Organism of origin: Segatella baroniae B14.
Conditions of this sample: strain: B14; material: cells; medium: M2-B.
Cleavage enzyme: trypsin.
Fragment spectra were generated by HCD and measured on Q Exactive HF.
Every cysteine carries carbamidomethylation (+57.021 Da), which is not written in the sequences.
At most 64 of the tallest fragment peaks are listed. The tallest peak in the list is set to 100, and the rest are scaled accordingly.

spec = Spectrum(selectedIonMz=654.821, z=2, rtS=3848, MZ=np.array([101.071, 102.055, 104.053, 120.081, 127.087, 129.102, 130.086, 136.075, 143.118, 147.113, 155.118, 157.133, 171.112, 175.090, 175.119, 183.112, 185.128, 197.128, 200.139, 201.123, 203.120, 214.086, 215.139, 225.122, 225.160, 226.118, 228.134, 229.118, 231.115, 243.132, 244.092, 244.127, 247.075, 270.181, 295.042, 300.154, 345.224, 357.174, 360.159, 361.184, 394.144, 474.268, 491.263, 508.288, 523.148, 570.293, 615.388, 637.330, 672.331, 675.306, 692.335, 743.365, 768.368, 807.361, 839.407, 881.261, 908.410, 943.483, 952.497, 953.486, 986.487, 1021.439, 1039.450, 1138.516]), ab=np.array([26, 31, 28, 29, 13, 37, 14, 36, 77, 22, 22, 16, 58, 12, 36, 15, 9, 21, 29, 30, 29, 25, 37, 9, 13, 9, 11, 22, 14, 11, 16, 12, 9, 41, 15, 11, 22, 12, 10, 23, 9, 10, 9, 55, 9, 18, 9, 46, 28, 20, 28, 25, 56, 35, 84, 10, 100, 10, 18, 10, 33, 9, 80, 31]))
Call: FM(+15.99)APIYPYYK [0.90]
PTMs: oxidation on M2 | Molecular formula: C66H89N11O15S | Monoisotopic mass: 1307.6260 Da | Bond coverage: 3 of 9 | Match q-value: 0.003 | Protein match: Putative RagA protein (PBR_0001, D8DXH1) | Protein positions: 425-434 | Taxon: Segatella baroniae | Observed mass: 1307.627 Da | Residues the ladder does not order: F1-A3, P4-Y6, P7-Y9
Peak labels: 147.113 [y1], 570.293 [y4], 943.483 [y7], 129.102 [y1-H2O], 130.086 [y1-NH3], 231.115 [b2-CH4SO], 104.053 [imm(M)], 120.081 [imm(F)], 136.075 [imm(Y)]